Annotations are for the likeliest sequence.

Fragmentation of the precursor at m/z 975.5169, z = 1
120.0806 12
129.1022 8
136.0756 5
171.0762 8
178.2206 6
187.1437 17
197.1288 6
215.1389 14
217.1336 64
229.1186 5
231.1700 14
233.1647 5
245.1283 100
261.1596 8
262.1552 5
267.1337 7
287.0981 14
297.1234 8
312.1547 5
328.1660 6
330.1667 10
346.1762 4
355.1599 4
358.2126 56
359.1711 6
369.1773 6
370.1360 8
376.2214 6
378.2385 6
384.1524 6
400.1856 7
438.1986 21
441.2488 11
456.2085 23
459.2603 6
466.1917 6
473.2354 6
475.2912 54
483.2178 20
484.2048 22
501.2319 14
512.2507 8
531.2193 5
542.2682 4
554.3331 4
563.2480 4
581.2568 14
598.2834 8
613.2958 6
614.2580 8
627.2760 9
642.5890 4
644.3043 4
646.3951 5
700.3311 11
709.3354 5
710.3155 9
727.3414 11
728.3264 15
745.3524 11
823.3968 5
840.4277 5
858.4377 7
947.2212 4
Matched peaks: 231.17 y2+, 378.24 y3+, 475.29 y4+, 215.14 b2+, 330.17 b3+, 501.23 b5+, 598.28 b6+, 745.35 b7+, 858.44 b8+, 369.18 b4-H2O+, 483.22 b5-H2O+, 484.20 b5-NH3+, 581.26 b6-NH3+, 727.34 b7-H2O+, 728.33 b7-NH3+, 840.43 b8-H2O+, 187.14 a2+, 473.24 a5+, 287.10 int(DGN), 358.21 int(PFL), 359.17 int(NPF), 384.15 int(DGNP), 400.19 int(LDGN), 120.08 imm F
Leading candidate: TLDGNPFLV [0.99]
PTMs: none | Molecular formula: C45H70N10O14 | Calculated monoisotopic mass: 974.5073 Da | Mass error: +2.4 ppm | Matched intensity: 45% | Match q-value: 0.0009 | From protein: Monocyte differentiation antigen CD14 (CD14, P08571) | Neutral mass: 974.510 Da | Stretches of unproven order: T1-L2, G4-N5

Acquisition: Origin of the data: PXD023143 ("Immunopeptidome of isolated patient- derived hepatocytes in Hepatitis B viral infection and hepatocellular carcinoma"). Species of origin: Homo sapiens. The samples were not digested with a protease. Instrument: Orbitrap Fusion Lumos; fragmentation: HCD.